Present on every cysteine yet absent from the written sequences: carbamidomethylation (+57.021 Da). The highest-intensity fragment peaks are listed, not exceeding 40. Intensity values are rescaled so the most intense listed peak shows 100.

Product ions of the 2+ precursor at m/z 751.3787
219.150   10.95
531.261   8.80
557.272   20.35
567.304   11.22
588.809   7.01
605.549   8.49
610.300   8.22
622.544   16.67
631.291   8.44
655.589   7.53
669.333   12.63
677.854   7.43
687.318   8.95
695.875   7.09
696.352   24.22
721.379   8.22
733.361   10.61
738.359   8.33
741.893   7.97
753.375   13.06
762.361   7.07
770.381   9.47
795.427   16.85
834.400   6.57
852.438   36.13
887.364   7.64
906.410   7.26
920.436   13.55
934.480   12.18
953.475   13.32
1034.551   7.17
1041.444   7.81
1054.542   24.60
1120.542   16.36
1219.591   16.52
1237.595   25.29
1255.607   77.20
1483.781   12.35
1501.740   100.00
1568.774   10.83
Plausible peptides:
1. FVGGSTTGVESFVSK | confident
Elemental formula: C67H104N16O23 | Share of listed intensity explained: 57% | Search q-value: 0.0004 | Measured neutral mass: 1500.743 Da
Fragment annotation: y5 (567.304); y6 (696.352); y7 (795.427); y8 (852.438); y9 (953.475); y10 (1054.542); y13 (1255.607); y14^2+ (677.854); y13-H2O (1237.595); y14-NH3^2+ (669.333); b6-H2O (531.261); a2 (219.150); precursor (1501.740)

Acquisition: Digestion enzyme: trypsin. What were the spectra measured on? timsTOF Pro.